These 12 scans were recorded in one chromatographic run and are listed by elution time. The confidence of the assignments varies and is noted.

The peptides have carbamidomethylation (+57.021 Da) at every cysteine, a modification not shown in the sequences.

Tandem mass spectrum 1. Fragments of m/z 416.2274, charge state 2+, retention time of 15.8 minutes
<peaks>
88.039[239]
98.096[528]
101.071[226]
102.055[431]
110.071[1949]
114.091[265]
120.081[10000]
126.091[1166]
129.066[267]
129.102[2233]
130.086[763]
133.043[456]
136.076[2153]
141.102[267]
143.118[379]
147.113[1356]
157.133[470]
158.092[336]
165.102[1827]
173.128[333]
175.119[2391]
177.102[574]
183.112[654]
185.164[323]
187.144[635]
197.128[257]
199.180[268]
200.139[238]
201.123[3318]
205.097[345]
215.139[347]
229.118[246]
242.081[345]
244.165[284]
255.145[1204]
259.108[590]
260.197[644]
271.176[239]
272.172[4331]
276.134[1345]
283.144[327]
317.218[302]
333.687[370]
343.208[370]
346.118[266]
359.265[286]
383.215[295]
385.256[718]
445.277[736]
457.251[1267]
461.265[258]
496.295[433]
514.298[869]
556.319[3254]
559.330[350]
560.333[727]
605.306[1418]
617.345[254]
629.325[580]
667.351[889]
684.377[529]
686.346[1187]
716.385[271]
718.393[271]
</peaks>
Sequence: FQVNAPR
Match probability: 0.98
Other contenders: -
Interpreted peaks: 175.12 is y(1) | 272.17 is y(2) | 343.21 is y(3) | 457.25 is y(4) | 556.32 is y(5) | 684.38 is y(6) | 276.13 is b(2) | 158.09 is y(1)-NH3 | 255.15 is y(2)-NH3 | 667.35 is y(6)-NH3 | 259.11 is b(2)-NH3 | 101.07 is Imm-Q | 120.08 is Imm-F

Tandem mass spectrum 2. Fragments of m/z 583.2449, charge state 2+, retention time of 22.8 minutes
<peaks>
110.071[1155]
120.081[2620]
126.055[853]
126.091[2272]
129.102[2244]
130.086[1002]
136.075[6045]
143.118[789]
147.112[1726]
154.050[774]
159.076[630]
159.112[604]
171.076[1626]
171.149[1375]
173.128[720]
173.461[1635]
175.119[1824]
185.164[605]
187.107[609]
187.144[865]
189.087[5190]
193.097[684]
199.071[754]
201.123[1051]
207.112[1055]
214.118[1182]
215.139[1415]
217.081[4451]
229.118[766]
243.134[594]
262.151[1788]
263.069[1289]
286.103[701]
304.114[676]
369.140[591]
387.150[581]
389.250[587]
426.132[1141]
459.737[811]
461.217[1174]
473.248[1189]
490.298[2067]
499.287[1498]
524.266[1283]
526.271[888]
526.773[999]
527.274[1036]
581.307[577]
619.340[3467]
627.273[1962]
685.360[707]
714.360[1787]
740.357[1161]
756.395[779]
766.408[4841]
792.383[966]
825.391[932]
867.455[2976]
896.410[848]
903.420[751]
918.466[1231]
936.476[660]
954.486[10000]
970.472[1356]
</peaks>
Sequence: M[Oxidation]DYISYDSR
Match probability: 0.99
Other contenders: -
Interpreted peaks: 175.12 is y(1) | 262.15 is y(2) | 627.27 is y(5) | 740.36 is y(6) | 903.42 is y(7) | 263.07 is b(2) | 426.13 is b(3) | 199.07 is b(2)-CH4SO | 136.08 is Imm-Y

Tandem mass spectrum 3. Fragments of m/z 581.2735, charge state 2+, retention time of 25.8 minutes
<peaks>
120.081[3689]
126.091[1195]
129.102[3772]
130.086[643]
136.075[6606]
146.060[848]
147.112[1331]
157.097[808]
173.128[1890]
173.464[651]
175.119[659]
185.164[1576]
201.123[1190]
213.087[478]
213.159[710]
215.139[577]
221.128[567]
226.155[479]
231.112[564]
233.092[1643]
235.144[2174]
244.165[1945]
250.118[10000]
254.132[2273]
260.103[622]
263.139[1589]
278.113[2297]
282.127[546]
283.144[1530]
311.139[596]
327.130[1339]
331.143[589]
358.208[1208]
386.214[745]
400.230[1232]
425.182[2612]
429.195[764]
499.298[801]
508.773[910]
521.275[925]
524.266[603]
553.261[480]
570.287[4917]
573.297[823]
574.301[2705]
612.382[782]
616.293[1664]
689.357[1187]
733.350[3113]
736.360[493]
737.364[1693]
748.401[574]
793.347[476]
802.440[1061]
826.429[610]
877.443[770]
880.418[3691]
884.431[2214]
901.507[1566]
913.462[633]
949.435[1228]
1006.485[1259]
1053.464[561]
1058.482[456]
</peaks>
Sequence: none found

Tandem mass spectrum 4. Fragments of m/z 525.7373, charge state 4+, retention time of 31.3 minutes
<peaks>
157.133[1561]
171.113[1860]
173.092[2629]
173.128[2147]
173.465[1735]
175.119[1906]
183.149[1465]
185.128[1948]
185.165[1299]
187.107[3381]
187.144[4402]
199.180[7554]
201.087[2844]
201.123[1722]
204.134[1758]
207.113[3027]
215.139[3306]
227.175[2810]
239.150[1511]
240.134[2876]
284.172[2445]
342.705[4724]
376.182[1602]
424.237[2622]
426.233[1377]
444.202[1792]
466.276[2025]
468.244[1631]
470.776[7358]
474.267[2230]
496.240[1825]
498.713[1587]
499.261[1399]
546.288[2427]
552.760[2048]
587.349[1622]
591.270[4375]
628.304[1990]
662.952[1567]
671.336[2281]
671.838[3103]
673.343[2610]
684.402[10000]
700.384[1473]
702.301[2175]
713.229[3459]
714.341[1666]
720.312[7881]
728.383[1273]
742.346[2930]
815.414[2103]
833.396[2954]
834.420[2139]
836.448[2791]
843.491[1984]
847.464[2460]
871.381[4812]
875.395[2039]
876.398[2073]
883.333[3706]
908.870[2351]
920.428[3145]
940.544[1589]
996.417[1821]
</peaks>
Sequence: LGICGEHGGDPSSIEFCHK
Match probability: 0.99
Other contenders: -
Interpreted peaks: 284.17 is y(2) | 444.20 is y(3) | 591.27 is y(4) | 720.31 is y(5) | 833.40 is y(6) | 920.43 is y(7) | 552.76 is y(9)^2 | 662.95 is y(18)^3 | 171.11 is b(2) | 996.42 is b(10) | 498.71 is b(10)^2 | 702.30 is y(5)-H2O

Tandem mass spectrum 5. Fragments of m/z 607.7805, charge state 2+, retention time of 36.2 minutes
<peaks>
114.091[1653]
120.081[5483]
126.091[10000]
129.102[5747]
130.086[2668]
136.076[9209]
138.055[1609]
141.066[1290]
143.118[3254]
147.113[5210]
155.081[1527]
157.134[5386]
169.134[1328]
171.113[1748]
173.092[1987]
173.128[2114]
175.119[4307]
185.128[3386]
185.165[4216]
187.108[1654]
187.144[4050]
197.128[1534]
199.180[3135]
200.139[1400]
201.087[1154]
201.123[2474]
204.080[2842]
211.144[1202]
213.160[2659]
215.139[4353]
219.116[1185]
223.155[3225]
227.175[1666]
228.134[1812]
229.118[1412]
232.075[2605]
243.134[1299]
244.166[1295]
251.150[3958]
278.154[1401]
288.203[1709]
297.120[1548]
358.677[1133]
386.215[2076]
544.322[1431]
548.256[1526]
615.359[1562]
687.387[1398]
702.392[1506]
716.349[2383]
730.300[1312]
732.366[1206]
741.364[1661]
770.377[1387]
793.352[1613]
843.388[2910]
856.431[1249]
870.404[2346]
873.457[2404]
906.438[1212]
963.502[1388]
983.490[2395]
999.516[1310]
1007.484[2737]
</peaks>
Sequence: CAIEFCSLSK
Match probability: 0.70
Other contenders: -
Interpreted peaks: 147.11 is y(1) | 741.36 is y(6) | 870.40 is y(7) | 983.49 is y(8) | 232.08 is b(2) | 129.10 is y(1)-H2O | 130.09 is y(1)-NH3 | 204.08 is a(2) | 120.08 is Imm-F

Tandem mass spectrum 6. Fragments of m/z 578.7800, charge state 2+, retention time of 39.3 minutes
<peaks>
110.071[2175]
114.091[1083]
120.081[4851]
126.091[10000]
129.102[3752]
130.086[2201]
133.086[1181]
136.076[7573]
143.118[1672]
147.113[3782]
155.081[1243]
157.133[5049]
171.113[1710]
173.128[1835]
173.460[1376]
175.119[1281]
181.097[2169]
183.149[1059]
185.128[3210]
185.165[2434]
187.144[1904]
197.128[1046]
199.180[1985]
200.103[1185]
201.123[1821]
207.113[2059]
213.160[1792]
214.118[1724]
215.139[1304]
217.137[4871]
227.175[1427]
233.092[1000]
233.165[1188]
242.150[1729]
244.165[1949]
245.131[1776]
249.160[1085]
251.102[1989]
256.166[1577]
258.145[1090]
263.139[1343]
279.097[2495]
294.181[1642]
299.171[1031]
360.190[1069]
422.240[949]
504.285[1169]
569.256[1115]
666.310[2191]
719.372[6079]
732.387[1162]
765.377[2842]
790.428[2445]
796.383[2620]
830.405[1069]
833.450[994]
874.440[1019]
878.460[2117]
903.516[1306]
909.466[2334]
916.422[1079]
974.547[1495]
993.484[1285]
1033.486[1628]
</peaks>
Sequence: YDILDDGAFK
Match probability: 0.95
Other contenders: -
Interpreted peaks: 147.11 is y(1) | 294.18 is y(2) | 422.24 is y(4) | 765.38 is y(7) | 878.46 is y(8) | 993.48 is y(9) | 279.10 is b(2) | 129.10 is y(1)-H2O | 130.09 is y(1)-NH3 | 251.10 is a(2) | 120.08 is Imm-F | 136.08 is Imm-Y

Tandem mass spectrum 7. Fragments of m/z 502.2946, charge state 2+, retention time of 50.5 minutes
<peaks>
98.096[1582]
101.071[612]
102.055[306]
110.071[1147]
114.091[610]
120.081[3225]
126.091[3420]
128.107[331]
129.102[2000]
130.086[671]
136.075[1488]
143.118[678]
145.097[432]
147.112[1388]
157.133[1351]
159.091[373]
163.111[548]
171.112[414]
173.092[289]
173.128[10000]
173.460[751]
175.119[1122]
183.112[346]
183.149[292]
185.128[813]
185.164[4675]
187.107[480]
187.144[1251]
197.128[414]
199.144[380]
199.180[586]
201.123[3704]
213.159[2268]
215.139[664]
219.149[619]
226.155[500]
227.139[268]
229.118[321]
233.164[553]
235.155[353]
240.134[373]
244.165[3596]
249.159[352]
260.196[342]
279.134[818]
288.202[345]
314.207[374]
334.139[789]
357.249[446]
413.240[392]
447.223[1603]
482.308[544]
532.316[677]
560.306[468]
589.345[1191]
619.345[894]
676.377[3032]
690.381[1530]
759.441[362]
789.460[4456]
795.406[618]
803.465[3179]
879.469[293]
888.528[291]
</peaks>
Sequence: no reliable match

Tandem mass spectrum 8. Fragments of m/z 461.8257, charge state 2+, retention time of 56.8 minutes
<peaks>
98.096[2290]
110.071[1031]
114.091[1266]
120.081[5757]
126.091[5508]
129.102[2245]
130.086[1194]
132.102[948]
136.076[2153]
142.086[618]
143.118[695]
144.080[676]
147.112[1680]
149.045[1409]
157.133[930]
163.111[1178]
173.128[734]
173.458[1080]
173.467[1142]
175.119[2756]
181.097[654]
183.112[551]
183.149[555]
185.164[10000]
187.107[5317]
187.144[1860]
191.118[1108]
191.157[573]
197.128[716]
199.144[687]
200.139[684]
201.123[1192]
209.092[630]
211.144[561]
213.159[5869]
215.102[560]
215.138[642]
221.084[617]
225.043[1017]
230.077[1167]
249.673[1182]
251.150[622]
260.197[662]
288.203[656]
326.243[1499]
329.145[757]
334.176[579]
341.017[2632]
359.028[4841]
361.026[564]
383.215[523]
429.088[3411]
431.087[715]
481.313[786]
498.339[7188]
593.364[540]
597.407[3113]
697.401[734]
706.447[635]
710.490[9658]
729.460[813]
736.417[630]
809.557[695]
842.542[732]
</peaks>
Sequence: LVIVPILR
Match probability: 0.90
Other contenders: -
Interpreted peaks: 175.12 is y(1) | 288.20 is y(2) | 498.34 is y(4) | 249.67 is y(4)^2 | 597.41 is y(5) | 710.49 is y(6) | 809.56 is y(7) | 213.16 is b(2) | 326.24 is b(3) | 481.31 is y(4)-NH3 | 185.16 is a(2)

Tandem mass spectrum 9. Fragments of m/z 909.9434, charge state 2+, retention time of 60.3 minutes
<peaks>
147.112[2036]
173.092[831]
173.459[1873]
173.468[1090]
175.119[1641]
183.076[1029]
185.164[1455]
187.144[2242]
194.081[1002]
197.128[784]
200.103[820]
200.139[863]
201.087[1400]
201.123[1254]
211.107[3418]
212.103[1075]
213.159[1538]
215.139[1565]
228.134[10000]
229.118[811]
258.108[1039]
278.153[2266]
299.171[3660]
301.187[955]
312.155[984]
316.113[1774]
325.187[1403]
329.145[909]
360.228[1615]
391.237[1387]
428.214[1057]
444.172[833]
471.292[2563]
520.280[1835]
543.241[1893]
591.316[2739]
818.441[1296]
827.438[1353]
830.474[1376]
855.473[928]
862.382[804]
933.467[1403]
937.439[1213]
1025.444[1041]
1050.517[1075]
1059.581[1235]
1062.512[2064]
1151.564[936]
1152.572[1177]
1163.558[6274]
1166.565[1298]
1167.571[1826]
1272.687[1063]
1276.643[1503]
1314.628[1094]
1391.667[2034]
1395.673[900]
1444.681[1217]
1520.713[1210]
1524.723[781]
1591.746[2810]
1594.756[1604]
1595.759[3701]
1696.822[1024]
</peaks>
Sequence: VQAEDITEDNIAEIMK
Match probability: 0.99
Other contenders: -
Interpreted peaks: 147.11 is y(1) | 278.15 is y(2) | 391.24 is y(3) | 520.28 is y(4) | 591.32 is y(5) | 818.44 is y(7) | 933.47 is y(8) | 1062.51 is y(9) | 1163.56 is y(10) | 1276.64 is y(11) | 1391.67 is y(12) | 1520.71 is y(13) | 1591.75 is y(14) | 228.13 is b(2) | 299.17 is b(3) | 428.21 is b(4) | 543.24 is b(5) | 211.11 is b(2)-NH3 | 200.14 is a(2) | 173.09 is internal-AE-CO | 183.08 is internal-AE-H2O | 187.14 is internal-IT-CO | 197.13 is internal-IT-H2O | 200.10 is internal-QA | 201.09 is internal-AE | 201.12 is internal-DI-CO | 215.14 is internal-IT | 229.12 is internal-DI | 316.11 is internal-AED | 329.15 is internal-QAE | 444.17 is internal-QAED

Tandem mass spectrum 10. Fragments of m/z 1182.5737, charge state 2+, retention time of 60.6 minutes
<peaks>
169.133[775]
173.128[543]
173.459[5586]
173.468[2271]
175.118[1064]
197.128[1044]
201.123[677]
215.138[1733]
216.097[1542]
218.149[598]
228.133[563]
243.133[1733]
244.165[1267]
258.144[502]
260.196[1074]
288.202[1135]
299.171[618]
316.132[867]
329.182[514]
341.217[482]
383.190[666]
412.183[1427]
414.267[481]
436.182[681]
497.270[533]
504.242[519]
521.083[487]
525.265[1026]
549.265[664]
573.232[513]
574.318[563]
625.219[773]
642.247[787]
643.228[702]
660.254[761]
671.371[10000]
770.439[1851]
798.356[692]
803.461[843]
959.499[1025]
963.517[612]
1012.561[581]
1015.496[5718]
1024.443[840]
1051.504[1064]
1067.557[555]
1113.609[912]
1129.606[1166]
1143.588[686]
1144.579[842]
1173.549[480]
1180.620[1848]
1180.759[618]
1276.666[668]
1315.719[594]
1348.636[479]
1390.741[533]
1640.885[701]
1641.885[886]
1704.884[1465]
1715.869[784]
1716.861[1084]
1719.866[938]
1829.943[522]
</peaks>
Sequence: GNTGDNTPAM[Oxidation]IYTEIVPGEQIK
Match probability: 0.90
Other contenders: -
Interpreted peaks: 260.20 is y(2) | 574.32 is y(5) | 671.37 is y(6) | 770.44 is y(7) | 1012.56 is y(9) | 1113.61 is y(10) | 1276.67 is y(11) | 1704.88 is y(15) | 660.25 is b(7) | 1640.89 is y(15)-CH4SO | 642.25 is b(7)-H2O | 643.23 is b(7)-NH3 | 316.13 is internal-PAM[Oxidation] | 383.19 is internal-VPGE | 412.18 is internal-PGEQ | 525.27 is internal-PGEQI | 1641.89 is y(15)-CH4SO isotope

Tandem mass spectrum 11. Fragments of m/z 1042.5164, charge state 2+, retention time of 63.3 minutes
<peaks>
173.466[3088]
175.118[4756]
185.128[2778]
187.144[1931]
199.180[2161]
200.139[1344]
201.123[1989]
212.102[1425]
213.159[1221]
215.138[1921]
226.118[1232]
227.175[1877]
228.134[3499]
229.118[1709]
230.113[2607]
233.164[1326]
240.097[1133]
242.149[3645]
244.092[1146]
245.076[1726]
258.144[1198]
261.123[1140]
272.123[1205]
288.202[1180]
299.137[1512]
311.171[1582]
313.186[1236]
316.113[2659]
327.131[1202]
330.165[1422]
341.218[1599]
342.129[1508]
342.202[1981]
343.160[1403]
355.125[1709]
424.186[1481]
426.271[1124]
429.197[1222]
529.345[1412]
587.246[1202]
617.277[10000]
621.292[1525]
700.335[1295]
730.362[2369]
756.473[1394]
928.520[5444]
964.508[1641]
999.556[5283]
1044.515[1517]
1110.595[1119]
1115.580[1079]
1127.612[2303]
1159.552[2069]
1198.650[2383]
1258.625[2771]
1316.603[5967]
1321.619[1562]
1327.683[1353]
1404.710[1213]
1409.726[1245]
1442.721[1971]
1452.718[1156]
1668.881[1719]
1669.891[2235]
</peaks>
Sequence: LALQQDVPYYYLPEDEK
Match probability: 0.85
Other contenders: -
Interpreted peaks: 617.28 is y(5) | 730.36 is y(6) | 1316.60 is y(10) | 185.13 is b(2) | 426.27 is b(4) | 258.14 is y(2)-H2O

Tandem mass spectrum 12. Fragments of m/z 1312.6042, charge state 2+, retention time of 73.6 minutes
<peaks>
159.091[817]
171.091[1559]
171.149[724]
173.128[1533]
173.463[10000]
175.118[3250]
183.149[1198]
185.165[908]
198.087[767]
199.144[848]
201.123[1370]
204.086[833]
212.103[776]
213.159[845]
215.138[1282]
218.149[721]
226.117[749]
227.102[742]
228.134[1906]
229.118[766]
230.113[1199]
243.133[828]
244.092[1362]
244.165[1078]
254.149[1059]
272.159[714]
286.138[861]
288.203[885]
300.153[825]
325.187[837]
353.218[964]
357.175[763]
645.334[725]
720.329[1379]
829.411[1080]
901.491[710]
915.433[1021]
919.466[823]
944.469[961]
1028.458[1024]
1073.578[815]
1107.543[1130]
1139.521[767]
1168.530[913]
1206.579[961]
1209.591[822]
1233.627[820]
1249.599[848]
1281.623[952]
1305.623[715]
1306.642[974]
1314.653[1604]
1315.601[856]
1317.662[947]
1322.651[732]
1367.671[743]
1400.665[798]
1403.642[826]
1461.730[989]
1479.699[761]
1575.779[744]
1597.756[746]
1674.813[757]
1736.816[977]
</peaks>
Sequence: unknown

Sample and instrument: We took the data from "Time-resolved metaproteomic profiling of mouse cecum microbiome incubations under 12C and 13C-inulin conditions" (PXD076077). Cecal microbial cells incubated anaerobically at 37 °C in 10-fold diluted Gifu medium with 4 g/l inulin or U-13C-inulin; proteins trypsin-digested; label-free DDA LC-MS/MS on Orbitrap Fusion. Protease used: trypsin. Precursors were fragmented using HCD; instrument: Orbitrap Fusion.